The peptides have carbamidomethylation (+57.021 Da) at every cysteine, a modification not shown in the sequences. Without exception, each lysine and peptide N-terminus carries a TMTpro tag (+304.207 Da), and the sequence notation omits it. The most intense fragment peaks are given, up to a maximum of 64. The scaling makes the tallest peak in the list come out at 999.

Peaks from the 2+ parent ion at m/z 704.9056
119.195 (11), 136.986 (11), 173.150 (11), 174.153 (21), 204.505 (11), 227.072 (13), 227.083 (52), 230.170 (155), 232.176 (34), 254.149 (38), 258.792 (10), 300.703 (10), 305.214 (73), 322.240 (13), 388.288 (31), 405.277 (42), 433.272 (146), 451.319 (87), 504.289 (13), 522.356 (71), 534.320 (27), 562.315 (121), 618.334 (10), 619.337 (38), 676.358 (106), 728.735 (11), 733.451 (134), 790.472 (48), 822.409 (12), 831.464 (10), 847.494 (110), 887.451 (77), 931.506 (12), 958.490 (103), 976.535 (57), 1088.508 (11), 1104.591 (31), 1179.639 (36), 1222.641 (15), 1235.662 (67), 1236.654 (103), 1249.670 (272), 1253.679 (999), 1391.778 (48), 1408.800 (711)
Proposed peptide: QEGGPNAK
Assignment confidence: 99%
Monoisotopic mass: 1407.7967 Da
Mass error: -0.1 ppm
Peak assignments:
  305.214 intact tag
  405.277 a1
  433.272 b1
  451.319 y1
  522.356 y2
  534.320 a2
  562.315 b2
  619.337 b3
  676.358 b4
  733.451 y4
  790.472 y5
  847.494 y6
  887.451 b6
  958.490 b7
  976.535 y7
  1408.800 p

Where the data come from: Cleaved with trypsin. Data were collected on Orbitrap Exploris 480. Where isotope peaks gave a fragment's charge, it was converted to its singly charged m/z.